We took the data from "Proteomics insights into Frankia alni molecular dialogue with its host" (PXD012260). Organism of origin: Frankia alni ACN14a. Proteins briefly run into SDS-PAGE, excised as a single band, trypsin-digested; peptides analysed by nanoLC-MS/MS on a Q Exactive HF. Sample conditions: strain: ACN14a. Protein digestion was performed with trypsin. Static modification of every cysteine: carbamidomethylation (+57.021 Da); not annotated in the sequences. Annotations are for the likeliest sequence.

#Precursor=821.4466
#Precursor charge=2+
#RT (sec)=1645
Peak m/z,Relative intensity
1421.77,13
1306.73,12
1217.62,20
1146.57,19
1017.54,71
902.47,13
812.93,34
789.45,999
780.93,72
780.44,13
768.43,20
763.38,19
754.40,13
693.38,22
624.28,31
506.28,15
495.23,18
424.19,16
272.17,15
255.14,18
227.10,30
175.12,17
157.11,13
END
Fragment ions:
- 175.12: y1+
- 272.17: y2+
- 157.11: y1-H2O+
- 255.14: y2-NH3+
- 506.28: b10-H2O++
- 1306.73: b14-CH4SO+
- 789.45: p-CH4SO++
- 812.93: p-NH3++
Call: RM[Oxidation]LAAGTNVVAGVNPR
Certainty: 60%